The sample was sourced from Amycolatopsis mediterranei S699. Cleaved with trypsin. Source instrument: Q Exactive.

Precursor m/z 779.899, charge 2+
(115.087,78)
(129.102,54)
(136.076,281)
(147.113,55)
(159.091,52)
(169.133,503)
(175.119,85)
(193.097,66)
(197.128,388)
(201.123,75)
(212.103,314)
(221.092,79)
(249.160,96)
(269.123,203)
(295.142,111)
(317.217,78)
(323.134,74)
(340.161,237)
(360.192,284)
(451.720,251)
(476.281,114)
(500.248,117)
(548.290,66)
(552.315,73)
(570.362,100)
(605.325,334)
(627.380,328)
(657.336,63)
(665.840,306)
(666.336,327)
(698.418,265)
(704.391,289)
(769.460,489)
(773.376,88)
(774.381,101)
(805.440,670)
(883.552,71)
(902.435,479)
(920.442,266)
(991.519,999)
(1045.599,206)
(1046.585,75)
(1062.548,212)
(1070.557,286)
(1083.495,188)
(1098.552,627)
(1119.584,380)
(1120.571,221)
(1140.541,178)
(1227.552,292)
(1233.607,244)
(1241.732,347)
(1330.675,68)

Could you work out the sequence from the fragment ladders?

Precursor m/z 779.899, charge 2+, neutral mass 1557.783 Da.

y ladder (C-terminus first), start = water + proton (19.018):
y1 175.119: +156.101 = R
y? 476.281: +301.162 = residues left unassigned
y? 605.325: +129.044 = E
y? 704.391: +99.066 = V
y? 805.440: +101.049 = T
y? 991.519: +186.079 = W
y? 1062.548: +71.029 = A
y? 1119.584: +57.036 = G
y? 1233.607: +114.023 = N
y? 1330.675: +97.068 = P
Subtracting the last y ion from MH+: 228.12 = a gap, perhaps D + L/I, or E + V

So far the sequence reads <gap 228.12>PNGAWTVE<gap 301.162>R, with masses in place of the unread parts.

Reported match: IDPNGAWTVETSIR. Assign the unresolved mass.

228.12 Da is ID, whose residues add up to 228.111.
301.162 Da is TSI, whose residues add up to 301.164.
Peptide mass: 1557.779 Da (calculated).

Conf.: 99%
Annotated peaks:
imm W	159.091
y1+	175.119
a2+	201.123
PNG internal	269.123
PNGA internal	340.161
y4+	476.281
y5+	605.325
y12++	665.840
y12++ M+1	666.336
y6+	704.391
y7+	805.440
y8+	991.519
y9+	1062.548
b10+	1083.495
y10+	1119.584
y11+	1233.607
y12+	1330.675
Another precursor seems to contribute: IYDRPEQPVPVYIAAGGPVVAK [z=3] - y1+ 147.113, y3+ 317.217, y6+ 570.362, y7+ 627.380, y8+ 698.418, y9+ 769.460, b6+ 774.381, b7+ 902.435, y11+ 1045.599, b9+ 1098.552